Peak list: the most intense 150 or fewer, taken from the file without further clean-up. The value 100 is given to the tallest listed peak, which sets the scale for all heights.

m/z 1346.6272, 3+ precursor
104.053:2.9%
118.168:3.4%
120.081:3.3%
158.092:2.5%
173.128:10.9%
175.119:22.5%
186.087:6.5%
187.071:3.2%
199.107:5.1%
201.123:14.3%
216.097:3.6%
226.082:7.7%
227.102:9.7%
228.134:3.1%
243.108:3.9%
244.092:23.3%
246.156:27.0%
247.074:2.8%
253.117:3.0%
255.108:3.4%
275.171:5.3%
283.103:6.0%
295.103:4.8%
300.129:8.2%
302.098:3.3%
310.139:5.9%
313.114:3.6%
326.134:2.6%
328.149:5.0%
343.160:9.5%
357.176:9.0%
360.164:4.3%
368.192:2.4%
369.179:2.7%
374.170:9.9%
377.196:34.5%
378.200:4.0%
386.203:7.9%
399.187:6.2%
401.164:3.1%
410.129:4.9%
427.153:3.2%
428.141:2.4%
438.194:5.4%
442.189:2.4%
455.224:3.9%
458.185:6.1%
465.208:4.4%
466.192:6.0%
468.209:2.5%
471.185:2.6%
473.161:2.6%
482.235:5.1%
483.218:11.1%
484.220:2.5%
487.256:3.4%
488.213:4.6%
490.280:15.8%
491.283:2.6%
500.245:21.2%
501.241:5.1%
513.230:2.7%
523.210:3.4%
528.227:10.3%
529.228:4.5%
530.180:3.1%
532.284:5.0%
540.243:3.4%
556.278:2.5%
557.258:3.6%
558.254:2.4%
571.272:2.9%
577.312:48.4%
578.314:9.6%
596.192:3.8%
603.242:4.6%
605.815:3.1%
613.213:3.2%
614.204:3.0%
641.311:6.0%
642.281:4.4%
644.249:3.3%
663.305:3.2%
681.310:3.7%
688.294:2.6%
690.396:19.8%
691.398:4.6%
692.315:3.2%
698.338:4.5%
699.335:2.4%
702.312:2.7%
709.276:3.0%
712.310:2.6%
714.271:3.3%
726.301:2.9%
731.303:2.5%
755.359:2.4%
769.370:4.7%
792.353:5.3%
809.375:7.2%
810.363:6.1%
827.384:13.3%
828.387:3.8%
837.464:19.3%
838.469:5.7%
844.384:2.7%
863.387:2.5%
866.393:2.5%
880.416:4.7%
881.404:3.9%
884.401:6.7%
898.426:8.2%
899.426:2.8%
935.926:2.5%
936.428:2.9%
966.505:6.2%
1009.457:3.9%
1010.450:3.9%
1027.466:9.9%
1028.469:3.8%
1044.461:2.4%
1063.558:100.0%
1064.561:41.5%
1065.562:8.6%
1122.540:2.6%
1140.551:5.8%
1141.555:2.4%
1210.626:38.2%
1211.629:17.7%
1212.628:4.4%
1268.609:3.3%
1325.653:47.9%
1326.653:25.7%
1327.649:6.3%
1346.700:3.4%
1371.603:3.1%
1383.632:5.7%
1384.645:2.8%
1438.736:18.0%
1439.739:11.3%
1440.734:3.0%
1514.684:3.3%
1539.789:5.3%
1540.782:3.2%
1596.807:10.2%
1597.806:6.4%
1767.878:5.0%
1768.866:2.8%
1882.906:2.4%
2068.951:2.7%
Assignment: SLGQNPTEAELQDMINEVDADGNGTIDFPEFLSLMAR
Match probability: 99%
Alternative assignments: none
PTMs: none
Elemental formula: C172H269N45O63S2
Monoisotopic mass: 4036.8670 Da
Precursor error: -1.8 ppm
Backbone bonds with an ion: 27 of 36
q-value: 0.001
Order taken from the database: S1-L2, G3-Q4, P6-E8, I15-V18, D19-A20, G22-N23
Peak annotations: 104.05 is imm(M), 120.08 is imm(F), 158.09 is y1-NH3+, 173.13 is a2+, 175.12 is y1+, 186.09 is internal GQ, 187.07 is internal DA, 199.11 is internal PT, 201.12 is b2+, 216.10 is internal QD-CO, 227.10 is internal PE, 228.13 is internal IN, 243.11 is internal QN, 244.09 is internal QD, 246.16 is y2+, 247.07 is internal DM, 300.13 is internal GQN, 302.10 is internal DAD, 310.14 is internal PTE-H2O, 328.15 is internal PTE, 343.16 is internal NEV, 357.18 is internal LQD, 368.19 is b4-H2O+, 369.18 is b4-NH3+, 374.17 is internal FPE, 377.20 is y3+, 378.20 is y3+ M+1, 386.20 is b4+, 399.19 is internal PTEA, 401.16 is internal VDAD, 458.19 is internal NEVD, 482.24 is b5-H2O+, 483.22 is b5-NH3+, 484.22 is b5-NH3+ M+1, 487.26 is internal PEFL, 488.21 is internal LQDM, 490.28 is y4+, 491.28 is y4+ M+1, 500.25 is b5+, 528.23 is internal PTEAE, 529.23 is internal PTEAE M+1, 532.28 is y9++, 577.31 is y5+, 578.31 is y5+ M+1, 605.82 is y10++, 641.31 is internal PTEAEL, 690.40 is y6+, 691.40 is y6+ M+1, 809.38 is b8-H2O+, 810.36 is b8-NH3+, 827.38 is b8+, 828.39 is b8+ M+1, 837.46 is y7+, 838.47 is y7+ M+1, 880.42 is b9-H2O+, 881.40 is b9-NH3+, 898.43 is b9+, 899.43 is b9+ M+1, 966.51 is y8+, 1009.46 is b10-H2O+, 1027.47 is b10+, 1028.47 is b10+ M+1, 1063.56 is y9+, 1064.56 is y9+ M+1, 1065.56 is y9+ M+2, 1122.54 is b11-H2O+, 1140.55 is b11+, 1141.56 is b11+ M+1, 1210.63 is y10+, 1211.63 is y10+ M+1, 1212.63 is y10+ M+2, 1268.61 is b12+, 1325.65 is y11+, 1326.65 is y11+ M+1, 1327.65 is y11+ M+2, 1383.63 is b13+, 1384.65 is b13+ M+1, 1438.74 is y12+, 1439.74 is y12+ M+1, 1440.73 is y12+ M+2, 1514.68 is b14+, 1539.79 is y13+, 1540.78 is y13+ M+1, 1596.81 is y14+, 1597.81 is y14+ M+1, 1767.88 is y16+, 1882.91 is y17+, 2068.95 is y19+

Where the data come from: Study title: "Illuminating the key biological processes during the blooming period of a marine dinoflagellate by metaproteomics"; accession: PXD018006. The sample analysed here came from Prorocentrum donghaiense. Trypsin digestion, Strata-X C18 desalting, high-pH reversed-phase fractionation into 10 fractions, each analysed twice by nano-LC-MS/MS on a Q Exactive HF, data-dependent top-30 acquisition, label-free. The digesting enzyme was trypsin. The instrument was Q Exactive HF, and the fragmentation method was HCD.